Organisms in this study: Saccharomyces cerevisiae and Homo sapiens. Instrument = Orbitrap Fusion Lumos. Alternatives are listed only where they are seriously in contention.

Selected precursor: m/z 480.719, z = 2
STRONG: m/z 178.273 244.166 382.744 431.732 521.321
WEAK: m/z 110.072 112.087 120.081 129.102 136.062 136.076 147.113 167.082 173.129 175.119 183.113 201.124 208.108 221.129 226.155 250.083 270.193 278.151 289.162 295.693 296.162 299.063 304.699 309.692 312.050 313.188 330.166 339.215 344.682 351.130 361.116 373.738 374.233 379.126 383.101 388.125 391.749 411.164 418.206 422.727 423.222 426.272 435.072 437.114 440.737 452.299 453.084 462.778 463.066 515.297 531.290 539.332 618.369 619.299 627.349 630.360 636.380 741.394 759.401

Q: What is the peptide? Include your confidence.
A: {"RLS[Phospho]LS[Phospho]PK": "99%"}

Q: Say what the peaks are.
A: y1+ 147.113; y2+ 244.166; y3+ 411.164; b2+ 270.193; y1-H2O+ 129.102; y2-H2O+ 226.155; y3-H3PO4+ 313.188; y4-H3PO4+ 426.272; b3-H3PO4+ 339.215; b4-H3PO4+ 452.299; b5-H3PO4+ 619.299; precursor-H3PO4++ 431.732; imm(R-NH3) 112.087

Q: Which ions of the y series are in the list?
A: y1, y2 and y3.

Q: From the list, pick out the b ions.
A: b2.

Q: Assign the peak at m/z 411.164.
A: The ion y3+ gives the peak at m/z 411.164; it corresponds to the last 3 residues (SPK), charge 1+.